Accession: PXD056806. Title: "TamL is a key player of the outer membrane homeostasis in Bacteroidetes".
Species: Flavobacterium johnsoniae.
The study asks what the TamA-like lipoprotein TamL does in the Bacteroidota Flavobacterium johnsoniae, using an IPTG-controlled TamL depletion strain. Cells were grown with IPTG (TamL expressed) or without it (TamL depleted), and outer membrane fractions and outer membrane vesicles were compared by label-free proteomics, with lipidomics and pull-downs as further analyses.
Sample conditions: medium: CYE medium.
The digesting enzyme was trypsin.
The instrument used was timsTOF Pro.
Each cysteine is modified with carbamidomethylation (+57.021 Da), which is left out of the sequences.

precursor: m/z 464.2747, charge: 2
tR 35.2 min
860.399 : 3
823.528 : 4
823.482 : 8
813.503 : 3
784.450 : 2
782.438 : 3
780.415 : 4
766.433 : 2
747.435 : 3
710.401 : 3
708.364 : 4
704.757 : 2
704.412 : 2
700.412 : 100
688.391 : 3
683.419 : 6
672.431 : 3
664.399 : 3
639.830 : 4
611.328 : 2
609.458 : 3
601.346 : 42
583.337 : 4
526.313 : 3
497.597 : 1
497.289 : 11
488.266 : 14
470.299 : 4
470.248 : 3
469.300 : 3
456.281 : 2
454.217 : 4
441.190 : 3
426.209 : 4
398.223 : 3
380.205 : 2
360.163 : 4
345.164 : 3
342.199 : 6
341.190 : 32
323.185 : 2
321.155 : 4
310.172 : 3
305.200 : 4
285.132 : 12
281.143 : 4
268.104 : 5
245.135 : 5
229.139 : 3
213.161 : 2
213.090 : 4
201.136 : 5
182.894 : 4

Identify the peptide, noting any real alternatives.
#1 NIVLFHGK, probability 0.99

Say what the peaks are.
- 213.161: internal IV
- 285.132: internal FH
- 310.172: b_3-NH3
- 323.185: y_3-H2O
- 341.190: y_3
- 342.199: y_6-NH3++
- 470.248: y_4-H2O
- 488.266: y_4
- 497.289: internal VLFH
- 601.346: y_5
- 700.412: y_6
- 813.503: y_7

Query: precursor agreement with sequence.
theoretical_mz=464.2742; error=+1.1 ppm.

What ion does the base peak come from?
That's y_6 at m/z 700.412, in other words the last 6 residues (VLFHGK), charge 1+.

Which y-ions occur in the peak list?
y3, y4, y5, y6 and y7.

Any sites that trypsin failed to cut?
No.